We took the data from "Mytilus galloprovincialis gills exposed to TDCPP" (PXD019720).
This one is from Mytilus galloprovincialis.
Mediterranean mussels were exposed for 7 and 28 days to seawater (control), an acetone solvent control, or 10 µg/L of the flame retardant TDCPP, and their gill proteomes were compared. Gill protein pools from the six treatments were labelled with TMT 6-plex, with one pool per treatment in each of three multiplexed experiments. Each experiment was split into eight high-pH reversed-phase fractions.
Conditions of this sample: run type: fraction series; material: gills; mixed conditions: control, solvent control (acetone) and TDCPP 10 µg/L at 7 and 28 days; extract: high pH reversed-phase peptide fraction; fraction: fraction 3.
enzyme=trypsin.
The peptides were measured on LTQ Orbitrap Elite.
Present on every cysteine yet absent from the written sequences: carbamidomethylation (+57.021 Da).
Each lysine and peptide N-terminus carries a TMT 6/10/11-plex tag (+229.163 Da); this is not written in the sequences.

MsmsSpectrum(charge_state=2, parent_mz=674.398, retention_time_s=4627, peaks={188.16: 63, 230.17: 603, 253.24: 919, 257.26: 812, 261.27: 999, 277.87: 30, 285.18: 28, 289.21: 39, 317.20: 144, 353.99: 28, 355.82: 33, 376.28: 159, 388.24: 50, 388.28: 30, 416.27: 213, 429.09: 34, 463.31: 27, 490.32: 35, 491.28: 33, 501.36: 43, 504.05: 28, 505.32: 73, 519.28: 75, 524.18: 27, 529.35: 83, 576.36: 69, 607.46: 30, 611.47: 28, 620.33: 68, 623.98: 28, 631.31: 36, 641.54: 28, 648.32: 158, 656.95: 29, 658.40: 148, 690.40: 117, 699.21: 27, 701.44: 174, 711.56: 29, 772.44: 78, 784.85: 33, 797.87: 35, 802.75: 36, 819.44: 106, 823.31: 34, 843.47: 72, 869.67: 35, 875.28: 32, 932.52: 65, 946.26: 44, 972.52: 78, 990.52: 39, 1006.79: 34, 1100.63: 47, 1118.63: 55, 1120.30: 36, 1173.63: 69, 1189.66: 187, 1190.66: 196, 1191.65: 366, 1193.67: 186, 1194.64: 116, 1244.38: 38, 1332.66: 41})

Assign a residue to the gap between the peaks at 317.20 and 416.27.
The residue matching the gap of 99.07 is valine (V), residue mass 99.07.

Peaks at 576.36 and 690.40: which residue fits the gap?
Gap 114.04: asparagine (N), residue mass 114.04.

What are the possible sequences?
SVIENAEK
Assignment confidence: firm, 99%

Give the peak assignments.
376.28 (y1), 505.32 (y2), 576.36 (y3), 690.40 (y4), 819.44 (y5), 932.52 (y6), 317.20 (b1), 416.27 (b2), 529.35 (b3), 658.40 (b4), 772.44 (b5), 843.47 (b6), 972.52 (b7), 289.21 (a1), 388.28 (a2), 501.36 (a3), 230.17 (whole tag)